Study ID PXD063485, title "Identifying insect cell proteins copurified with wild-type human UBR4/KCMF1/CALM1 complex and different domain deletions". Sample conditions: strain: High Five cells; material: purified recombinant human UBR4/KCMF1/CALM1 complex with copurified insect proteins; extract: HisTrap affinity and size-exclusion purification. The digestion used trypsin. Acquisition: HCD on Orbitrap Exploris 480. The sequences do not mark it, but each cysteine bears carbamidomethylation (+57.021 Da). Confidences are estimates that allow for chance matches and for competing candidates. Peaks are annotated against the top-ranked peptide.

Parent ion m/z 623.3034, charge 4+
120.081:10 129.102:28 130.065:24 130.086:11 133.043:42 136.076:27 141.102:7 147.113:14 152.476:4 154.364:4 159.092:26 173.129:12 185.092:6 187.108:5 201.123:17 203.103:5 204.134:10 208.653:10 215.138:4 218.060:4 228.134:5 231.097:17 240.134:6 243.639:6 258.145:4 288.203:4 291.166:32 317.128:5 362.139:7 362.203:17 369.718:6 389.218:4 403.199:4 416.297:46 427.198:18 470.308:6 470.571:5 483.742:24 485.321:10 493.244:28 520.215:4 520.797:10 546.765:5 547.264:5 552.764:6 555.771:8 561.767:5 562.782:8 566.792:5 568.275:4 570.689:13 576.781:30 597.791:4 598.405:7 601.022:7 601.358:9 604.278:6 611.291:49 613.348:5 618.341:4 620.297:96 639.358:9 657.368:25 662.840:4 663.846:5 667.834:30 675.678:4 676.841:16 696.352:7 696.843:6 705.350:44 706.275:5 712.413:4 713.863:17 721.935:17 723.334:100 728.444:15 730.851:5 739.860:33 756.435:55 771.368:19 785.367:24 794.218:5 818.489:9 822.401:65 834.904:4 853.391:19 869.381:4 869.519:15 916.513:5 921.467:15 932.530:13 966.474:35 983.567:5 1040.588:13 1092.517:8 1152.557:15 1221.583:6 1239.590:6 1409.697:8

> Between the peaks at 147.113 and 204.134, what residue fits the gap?
They sit 57.021 apart, and that matches glycine (G) (residue mass 57.021).

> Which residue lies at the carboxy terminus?
The residue is lysine (K).

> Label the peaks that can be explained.
129.102 (y1-H2O) | 130.086 (y1-NH3) | 133.043 (imm C(cam)) | 147.113 (y1) | 159.092 (imm W) | 173.129 (SL-CO internal) | 187.108 (y2-NH3) | 201.123 (SL internal) | 203.103 (TE-CO internal) | 204.134 (y2) | 218.060 (GC internal) | 231.097 (TE internal) | 240.134 (SLG-H2O internal) | 258.145 (SLG internal) | 291.166 (y3) | 317.128 (GCV internal) | 362.139 (TEM internal) | 362.203 (y4) | 427.198 (b9(2+)) | 470.571 (b14(3+)) | 483.742 (b10(2+)) | 493.244 (y5) | 576.781 (b11(2+)) | 604.278 (y6-H2O) | 611.291 (b12-H2O(2+)) | 620.297 (b12(2+)) | 667.834 (b13-H2O(2+)) | 676.841 (b13(2+)) | 696.843 (b14-NH3(2+)) | 705.350 (b14(2+)) | 723.334 (y7) | 785.367 (b15(2+)) | 822.401 (y8) | 834.904 (b16(2+)) | 853.391 (b9) | 921.467 (y9) | 966.474 (b10) | 1152.557 (b11) | 1221.583 (b12-H2O) | 1239.590 (b12) | 1409.697 (b14)

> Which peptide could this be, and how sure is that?
TSGHGRAADIWSLGCVVTEMASGK - confident, 99%